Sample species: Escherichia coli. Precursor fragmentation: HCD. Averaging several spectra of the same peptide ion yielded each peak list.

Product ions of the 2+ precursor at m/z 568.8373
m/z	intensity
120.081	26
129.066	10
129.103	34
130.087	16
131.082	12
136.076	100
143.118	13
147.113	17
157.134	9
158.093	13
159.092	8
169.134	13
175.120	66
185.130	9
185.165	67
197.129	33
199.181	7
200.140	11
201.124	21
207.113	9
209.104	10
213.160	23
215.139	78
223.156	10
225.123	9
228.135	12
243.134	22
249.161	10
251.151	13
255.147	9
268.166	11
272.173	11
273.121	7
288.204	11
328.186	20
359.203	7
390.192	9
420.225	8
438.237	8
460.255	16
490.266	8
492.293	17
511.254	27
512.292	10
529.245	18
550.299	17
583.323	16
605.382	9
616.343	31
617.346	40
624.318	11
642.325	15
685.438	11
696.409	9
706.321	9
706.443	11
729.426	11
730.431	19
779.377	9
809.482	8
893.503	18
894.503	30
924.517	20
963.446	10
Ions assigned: 129.103 [y(1)-H2O] | 130.087 [y(1)-NH3] | 147.113 [y(1)] | 185.165 [a(2)] | 213.160 [b(2)] | 328.186 [b(3)] | 512.292 [y(4)] | 583.323 [y(5)] | 696.409 [y(6)] | 809.482 [y(7)] | 924.517 [y(8)]
Putative peptide: VLDLIAHIS[Formyl]K - 0.99
Modified residues: formylation on S9 | Chemical formula: C52H89N13O15 | Share of listed intensity explained: 20% | Bond coverage: 6 of 9 | Protein: Glyceraldehyde-3-phosphate dehydrogenase A (gapA, P0A9B2) | Location: 322-331 | Species: Escherichia coli